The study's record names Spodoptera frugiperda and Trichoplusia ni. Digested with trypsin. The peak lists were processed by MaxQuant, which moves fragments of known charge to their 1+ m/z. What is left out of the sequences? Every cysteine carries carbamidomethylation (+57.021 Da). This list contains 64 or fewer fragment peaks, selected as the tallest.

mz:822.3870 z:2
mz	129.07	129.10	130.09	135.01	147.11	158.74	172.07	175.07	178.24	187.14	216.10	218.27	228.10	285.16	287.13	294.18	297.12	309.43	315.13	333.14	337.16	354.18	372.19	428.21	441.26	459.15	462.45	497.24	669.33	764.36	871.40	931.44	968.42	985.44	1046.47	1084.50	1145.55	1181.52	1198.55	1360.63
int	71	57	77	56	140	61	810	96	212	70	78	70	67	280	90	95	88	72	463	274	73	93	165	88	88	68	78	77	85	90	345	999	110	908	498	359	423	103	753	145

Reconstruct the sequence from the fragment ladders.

The precursor ion (m/z 822.3870, charge 2+) has a neutral mass of 1642.759 Da.

Take water plus a proton (19.018) as the start and read the y series from the C-terminus:
y1 147.11: +128.09 = K
y2 294.18: +147.07 = F
y3 441.26: +147.08 = F
y5 669.33: +228.07 = a gap consistent with N + N
y7 871.40: +202.07 = a gap that could be A + M, or D + S
y8 985.44: +114.04 = N
y9 1084.50: +99.06 = V
y10 1198.55: +114.05 = N
Last y -> MH+ (whole peptide): 445.22 = a gap, not read here

b ions read from the N-terminal end; the starting point is a proton (1.007):
b2 175.07: +174.06 = a gap consistent with S + S
b4 333.14: +158.07 = a gap that could be A + S, or G + T

Given the precursor mass, the b ion at 333.14 and the y ion at 1198.55 break bonds that are 113.08 apart: L/I

The steps fix {174.06}{158.07}LNVN{202.07}{228.07}FFK, where a mass stands for residues that they leave open. Leu and Ile weigh the same, so both are written L.

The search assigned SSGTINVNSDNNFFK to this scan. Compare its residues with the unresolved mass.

Gap 174.06 -> SS (174.064)
Gap 158.07 -> GT (158.069)
Gap 202.07 -> SD (202.059)
Gap 228.07 -> NN (228.086)
Peptide mass: 1642.759 Da (calculated).

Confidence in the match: very strong
Identified fragments:
* 129.10 = y1-H2O
* 130.09 = y1-NH3
* 147.11 = y1
* 175.07 = b2
* 294.18 = y2
* 315.13 = b4-H2O
* 333.14 = b4
* 428.21 = b5-H2O
* 441.26 = y3
* 669.33 = y5
* 871.40 = y7
* 968.42 = y8-NH3
* 985.44 = y8
* 1084.50 = y9
* 1181.52 = y10-NH3
* 1198.55 = y10